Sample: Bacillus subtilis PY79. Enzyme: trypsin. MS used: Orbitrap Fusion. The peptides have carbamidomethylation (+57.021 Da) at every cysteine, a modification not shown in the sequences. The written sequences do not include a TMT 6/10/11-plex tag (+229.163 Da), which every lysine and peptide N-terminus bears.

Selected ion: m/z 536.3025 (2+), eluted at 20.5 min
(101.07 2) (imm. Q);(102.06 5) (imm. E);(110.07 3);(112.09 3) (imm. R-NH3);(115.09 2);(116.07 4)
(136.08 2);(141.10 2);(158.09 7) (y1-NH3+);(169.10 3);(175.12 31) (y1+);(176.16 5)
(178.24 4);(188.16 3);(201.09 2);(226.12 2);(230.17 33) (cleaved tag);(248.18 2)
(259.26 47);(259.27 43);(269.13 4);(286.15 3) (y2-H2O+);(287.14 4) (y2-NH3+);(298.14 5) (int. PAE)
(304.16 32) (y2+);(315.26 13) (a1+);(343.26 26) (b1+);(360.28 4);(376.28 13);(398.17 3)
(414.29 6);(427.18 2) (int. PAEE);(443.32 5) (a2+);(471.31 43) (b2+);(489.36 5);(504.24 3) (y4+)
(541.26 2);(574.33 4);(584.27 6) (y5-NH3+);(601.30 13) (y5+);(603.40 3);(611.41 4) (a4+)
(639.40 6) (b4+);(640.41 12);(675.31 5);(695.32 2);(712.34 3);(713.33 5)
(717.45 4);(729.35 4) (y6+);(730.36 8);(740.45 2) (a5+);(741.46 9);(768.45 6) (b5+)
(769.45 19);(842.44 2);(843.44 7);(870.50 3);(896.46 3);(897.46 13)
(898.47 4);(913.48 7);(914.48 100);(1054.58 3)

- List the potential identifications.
  LQPAEER (99%)